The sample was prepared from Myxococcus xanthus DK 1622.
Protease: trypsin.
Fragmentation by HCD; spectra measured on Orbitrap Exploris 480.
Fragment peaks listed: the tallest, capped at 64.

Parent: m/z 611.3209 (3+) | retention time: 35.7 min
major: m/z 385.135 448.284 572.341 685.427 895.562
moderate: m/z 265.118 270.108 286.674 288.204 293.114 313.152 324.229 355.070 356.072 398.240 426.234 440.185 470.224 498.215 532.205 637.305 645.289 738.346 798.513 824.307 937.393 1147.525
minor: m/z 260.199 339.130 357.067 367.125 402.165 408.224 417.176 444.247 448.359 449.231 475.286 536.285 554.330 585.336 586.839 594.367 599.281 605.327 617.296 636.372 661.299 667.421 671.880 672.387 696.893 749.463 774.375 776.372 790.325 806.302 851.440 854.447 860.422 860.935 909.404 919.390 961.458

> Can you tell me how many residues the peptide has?
17 residues.

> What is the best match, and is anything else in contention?
YEFPGDDIPIIPGSALK, probability 99%

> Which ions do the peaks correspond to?
572.341 (y(6)+), 385.135 (int(PGDD)), 895.562 (y(9)+), 448.284 (y(9)++), 685.427 (y(7)+), 937.393 (b(8)+), 293.114 (b(2)+), 824.307 (b(7)+), 286.674 (y(6)++), 265.118 (a(2)+), 798.513 (y(8)+), 324.229 (int(IPI)), 313.152 (int(PGSA)), 426.234 (int(PGSAL)), 270.108 (int(PGD)), 1147.525 (b(10)+), 440.185 (b(3)+), 909.404 (a(8)+), 475.286 (y(5)+), 605.327 (precursor-H2O+++), 806.302 (b(7)-H2O+), 667.421 (y(7)-H2O+), 696.893 (y(14)++), 554.330 (y(6)-H2O+), 919.390 (b(8)-H2O+), 417.176 (int(FPGD)), 260.199 (y(2)+)

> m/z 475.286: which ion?
m/z 475.286 represents y(5)+, namely the last 5 residues (GSALK), charge 1+.

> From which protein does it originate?
Elongation factor Tu 2 (tuf2, Q1D776), residues 161 to 177 (other genes whose proteins hold it: 1).

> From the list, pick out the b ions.
b2, b3, b7, b8 and b10.

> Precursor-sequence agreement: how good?
The deviation from the calculated m/z of 611.3207 is +0.3 ppm.